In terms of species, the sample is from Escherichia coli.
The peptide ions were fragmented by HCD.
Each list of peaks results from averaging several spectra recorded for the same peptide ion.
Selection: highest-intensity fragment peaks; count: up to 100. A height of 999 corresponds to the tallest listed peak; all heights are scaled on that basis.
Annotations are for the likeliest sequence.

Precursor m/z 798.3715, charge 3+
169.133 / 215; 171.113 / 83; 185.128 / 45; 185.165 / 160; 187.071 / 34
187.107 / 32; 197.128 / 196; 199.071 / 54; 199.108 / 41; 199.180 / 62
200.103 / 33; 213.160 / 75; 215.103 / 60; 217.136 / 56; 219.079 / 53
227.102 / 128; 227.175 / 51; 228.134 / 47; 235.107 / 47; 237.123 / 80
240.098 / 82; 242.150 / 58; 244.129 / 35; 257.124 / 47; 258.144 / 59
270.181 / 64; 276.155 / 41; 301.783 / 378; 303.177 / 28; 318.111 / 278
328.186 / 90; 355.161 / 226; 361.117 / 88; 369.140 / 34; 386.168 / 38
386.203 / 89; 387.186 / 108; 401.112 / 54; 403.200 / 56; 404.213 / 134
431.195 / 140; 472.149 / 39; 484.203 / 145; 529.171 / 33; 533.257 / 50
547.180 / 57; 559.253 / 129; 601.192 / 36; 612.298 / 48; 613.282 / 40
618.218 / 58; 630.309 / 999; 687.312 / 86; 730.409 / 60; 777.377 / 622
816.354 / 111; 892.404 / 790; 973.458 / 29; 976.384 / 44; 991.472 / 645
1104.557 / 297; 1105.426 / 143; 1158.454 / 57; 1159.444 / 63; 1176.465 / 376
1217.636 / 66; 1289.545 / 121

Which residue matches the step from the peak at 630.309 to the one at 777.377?
The observed gap, 147.068, agrees with the residue mass of phenylalanine (F), 147.068.

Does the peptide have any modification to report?
Yes, the peptide is modified: carbamidomethylation on C8.

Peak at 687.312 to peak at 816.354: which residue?
gap=129.042; residue=glutamate (E); residue mass=129.043

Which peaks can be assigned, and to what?
276.155 -> y2 +EK, 404.213 -> y3 +Q, 533.257 -> y4 +E, 630.309 -> y5 +P, 777.377 -> y6 +F, 892.404 -> y7 +D, 991.472 -> y8 +V, 1104.557 -> y9 +L, 1217.636 -> y10 +L, 187.071 -> b2 +AD, 318.111 -> b3 +M, 431.195 -> b4 +L, 559.253 -> b5 +Q, 687.312 -> b6 +Q, 816.354 -> b7 +E, 976.384 -> b8 +C[Carbamidomethyl], 1105.426 -> b9 +E, 1176.465 -> b10 +A, 1289.545 -> b11 +L, 258.144 -> y2-H2O, 386.203 -> y3-H2O, 387.186 -> y3-NH3, 612.298 -> y5-H2O, 613.282 -> y5-NH3, 973.458 -> y8-H2O, 1158.454 -> b10-H2O, 1159.444 -> b10-NH3, 403.200 -> a4, 185.128 -> int. AL, 185.165 -> int. LV-CO, 187.107 -> int. VD-CO, 199.108 -> int. PE-CO, 199.180 -> int. LL-CO, 213.160 -> int. LV, 215.103 -> int. VD, 227.102 -> int. PE, 227.175 -> int. LL, 242.150 -> int. LQ, 257.124 -> int. QQ, 328.186 -> int. LVD, 355.161 -> int. PEQ, 361.117 -> int. C[Carbamidomethyl]EA, 386.168 -> int. QQE, 484.203 -> int. PEQE, 547.180 -> int. QEC[Carbamidomethyl]E

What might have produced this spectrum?
1) ADMLQQEC[Carbamidomethyl]EALLVDFPEQEK (near certain, 99%)

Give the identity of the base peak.
The identity of the m/z 630.309 peak is y5: the last 5 residues (PEQEK), charge 1+.

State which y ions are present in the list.
y2, y3, y4, y5, y6, y7, y8, y9 and y10.